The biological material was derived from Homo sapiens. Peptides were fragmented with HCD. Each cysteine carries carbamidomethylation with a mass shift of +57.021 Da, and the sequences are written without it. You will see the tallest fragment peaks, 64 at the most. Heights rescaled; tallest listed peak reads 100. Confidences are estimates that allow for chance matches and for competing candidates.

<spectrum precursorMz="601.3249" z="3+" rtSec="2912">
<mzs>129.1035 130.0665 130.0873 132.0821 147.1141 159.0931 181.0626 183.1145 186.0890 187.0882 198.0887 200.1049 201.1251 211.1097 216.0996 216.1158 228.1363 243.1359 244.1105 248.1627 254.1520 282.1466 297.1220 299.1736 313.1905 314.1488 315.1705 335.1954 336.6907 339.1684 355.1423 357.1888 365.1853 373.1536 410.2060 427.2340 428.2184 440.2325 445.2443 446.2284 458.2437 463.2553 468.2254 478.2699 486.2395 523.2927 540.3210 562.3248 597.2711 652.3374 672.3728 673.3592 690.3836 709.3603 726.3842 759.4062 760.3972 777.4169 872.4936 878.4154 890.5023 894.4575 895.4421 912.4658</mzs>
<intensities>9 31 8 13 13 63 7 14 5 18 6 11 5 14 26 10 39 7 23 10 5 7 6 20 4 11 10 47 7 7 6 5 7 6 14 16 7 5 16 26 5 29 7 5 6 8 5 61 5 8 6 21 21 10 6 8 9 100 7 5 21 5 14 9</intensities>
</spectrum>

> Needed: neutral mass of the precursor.
It comes to 1800.953 Da, via (m/z − 1.00728) × 3.

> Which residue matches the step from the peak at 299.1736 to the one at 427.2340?
The residue mass of glutamine (Q) is 128.0586, which matches the gap of 128.0604.

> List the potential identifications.
LNAQLEGWLSQVQSTK
P(correct): 99%

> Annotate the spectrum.
y1-18 = 129.1035, y1-17 = 130.0873, y1 = 147.1141, int LS-18 = 183.1145, int NA = 186.0890, int SQ-18 = 198.0887, int AQ = 200.1049, int LS = 201.1251, b2-17 = 211.1097, int SQ = 216.0996, int GW-28 = 216.1158, b2 = 228.1363, int LE = 243.1359, int GW = 244.1105, y2 = 248.1627, b3-17 = 282.1466, b3 = 299.1736, int AQL = 313.1905, int NAQ = 314.1488, int SQV = 315.1705, y3 = 335.1954, y6-18^2 = 336.6907, int EGW-18 = 355.1423, int EGW = 373.1536, b4-17 = 410.2060, b4 = 427.2340, int QLEG = 428.2184, y4-18 = 445.2443, y4-17 = 446.2284, y4 = 463.2553, int LEGW = 486.2395, b5-17 = 523.2927, b5 = 540.3210, y5 = 562.3248, b6-17 = 652.3374, y6-18 = 672.3728, y6-17 = 673.3592, y6 = 690.3836, b7-17 = 709.3603, b7 = 726.3842, y7-18 = 759.4062, y7-17 = 760.3972, y7 = 777.4169, y8-18 = 872.4936, y8 = 890.5023, b8-18 = 894.4575, b8-17 = 895.4421, b8 = 912.4658

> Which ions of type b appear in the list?
b2, b3, b4, b5, b7 and b8.

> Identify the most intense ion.
That peak, m/z 777.4169, is y7: the last 7 residues (SQVQSTK), charge 1+.

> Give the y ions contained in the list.
y1, y2, y3, y4, y5, y6, y7 and y8.